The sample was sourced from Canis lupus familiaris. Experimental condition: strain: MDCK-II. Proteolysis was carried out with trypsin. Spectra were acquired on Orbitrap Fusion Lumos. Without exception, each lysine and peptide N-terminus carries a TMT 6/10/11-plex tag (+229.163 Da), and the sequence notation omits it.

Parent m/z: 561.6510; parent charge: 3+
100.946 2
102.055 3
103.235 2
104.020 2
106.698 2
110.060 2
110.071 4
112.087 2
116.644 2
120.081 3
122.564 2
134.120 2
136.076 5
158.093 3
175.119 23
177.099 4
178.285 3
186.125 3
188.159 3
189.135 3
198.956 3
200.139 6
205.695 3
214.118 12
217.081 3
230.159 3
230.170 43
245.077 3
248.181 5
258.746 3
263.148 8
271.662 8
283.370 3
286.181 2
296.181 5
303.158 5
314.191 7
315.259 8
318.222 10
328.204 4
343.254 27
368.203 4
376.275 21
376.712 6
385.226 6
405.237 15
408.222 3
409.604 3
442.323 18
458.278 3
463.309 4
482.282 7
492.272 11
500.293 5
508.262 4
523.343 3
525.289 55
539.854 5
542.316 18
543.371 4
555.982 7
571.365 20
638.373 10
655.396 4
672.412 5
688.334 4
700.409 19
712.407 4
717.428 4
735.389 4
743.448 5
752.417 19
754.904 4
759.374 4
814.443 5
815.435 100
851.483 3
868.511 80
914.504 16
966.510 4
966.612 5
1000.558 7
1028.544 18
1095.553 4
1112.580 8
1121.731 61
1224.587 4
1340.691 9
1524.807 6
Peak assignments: {"102.055": "imm. E", "112.087": "imm. R-NH3", "158.093": "y1-NH3", "175.119": "y1", "186.125": "int(VN-CO)", "214.118": "int(VN)", "217.081": "int(ED-CO)", "230.170": "cleaved tag", "245.077": "int(ED)", "263.148": "y4-NH3^2", "271.662": "y4^2", "314.191": "y2-NH3", "315.259": "a1", "328.204": "y5^2", "343.254": "b1", "368.203": "int(PNR)", "376.712": "y6-NH3^2", "385.226": "y6^2", "442.323": "b2", "492.272": "y8^2", "525.289": "y4-NH3", "542.316": "y4", "543.371": "a3", "571.365": "b3", "638.373": "y5-NH3", "655.396": "y5", "672.412": "a4", "700.409": "b4", "752.417": "y6-NH3", "815.435": "b5", "851.483": "y7-NH3", "868.511": "y7", "914.504": "b6", "966.510": "y8-NH3", "1000.558": "a7", "1028.544": "b7", "1095.553": "y9-NH3", "1112.580": "y9", "1224.587": "y10-NH3", "1340.691": "y11"}
Leading candidate: LVEEDVNLPNRR [0.99]
Mods: only the fixed ones
Molecular formula: C69[13C]4H124N21[15N]O23
Precursor mass error: -0.1 ppm
Share of listed intensity explained: 69%
Backbone bonds with an ion: 9 of 11
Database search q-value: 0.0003
Observed mass: 1681.931 Da
Order taken from the database: P9-R11